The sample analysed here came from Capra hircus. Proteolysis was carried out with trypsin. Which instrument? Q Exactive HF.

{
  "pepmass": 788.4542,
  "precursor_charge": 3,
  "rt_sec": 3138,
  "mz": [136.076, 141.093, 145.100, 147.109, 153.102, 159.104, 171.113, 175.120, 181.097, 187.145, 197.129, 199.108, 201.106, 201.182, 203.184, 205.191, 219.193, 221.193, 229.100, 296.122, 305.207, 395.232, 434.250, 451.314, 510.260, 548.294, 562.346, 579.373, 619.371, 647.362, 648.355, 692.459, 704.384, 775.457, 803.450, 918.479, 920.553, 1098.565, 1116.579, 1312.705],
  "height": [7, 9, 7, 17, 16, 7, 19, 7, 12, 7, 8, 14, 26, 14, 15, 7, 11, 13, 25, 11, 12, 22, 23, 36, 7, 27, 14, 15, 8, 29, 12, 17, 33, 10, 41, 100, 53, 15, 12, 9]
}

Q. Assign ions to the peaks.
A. 451.314: y(1), 579.373: y(2), 692.459: y(3), 920.553: y(5), 434.250: b(1), 548.294: b(2), 647.362: b(3), 704.384: b(4), 803.450: b(5), 918.479: b(6), 1116.579: b(8), 562.346: y(2)-NH3, 1098.565: b(8)-H2O, 1312.705: b(10)-H2O, 619.371: a(3), 775.457: a(5), 171.113: int PT-CO, 181.097: int PT-H2O, 199.108: int PT, 201.106: int PM-CO, 229.100: int PM

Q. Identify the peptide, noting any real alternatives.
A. (+304.21)-ENVGVDPTLTIPMIQK(+304.21)
Probability: 99%

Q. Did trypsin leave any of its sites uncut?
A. Count: 0.

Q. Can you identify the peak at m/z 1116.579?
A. m/z 1116.579 corresponds to b(8), i.e. the first 8 residues (ENVGVDPT), charge 1+.